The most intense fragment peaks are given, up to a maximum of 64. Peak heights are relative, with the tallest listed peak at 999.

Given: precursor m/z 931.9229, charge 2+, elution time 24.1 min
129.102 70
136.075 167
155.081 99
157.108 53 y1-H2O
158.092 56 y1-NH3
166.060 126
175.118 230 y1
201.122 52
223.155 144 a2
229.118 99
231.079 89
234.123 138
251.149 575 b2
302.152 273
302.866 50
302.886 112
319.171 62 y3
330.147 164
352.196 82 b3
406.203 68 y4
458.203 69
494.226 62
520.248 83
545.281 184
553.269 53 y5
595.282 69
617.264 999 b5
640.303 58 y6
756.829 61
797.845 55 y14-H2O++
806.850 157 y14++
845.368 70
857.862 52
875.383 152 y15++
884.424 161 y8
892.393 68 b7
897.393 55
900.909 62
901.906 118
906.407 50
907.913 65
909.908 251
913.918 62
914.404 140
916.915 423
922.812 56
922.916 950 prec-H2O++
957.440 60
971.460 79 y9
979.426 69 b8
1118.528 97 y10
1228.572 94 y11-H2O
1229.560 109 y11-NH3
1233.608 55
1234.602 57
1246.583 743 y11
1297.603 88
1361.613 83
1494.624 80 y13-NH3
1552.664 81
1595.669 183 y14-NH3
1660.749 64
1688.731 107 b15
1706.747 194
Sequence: LHTQDQFSPFSFSSGR, carrying a sodium ion in place of a proton (+21.982 Da) at an undetermined site, 0.90
Protein match: Methylcrotonoyl-CoA carboxylase subunit alpha, mitochondrial (Mccc1, Q99MR8)

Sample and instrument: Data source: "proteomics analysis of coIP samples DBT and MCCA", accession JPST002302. Material from Mus musculus was analysed. The sample: genotype: wild type; treatment: anti-MCCA antibody pull-down. Peptides were generated by digestion with trypsin. The mass spectrometer used was Q Exactive, with HCD as the fragmentation method.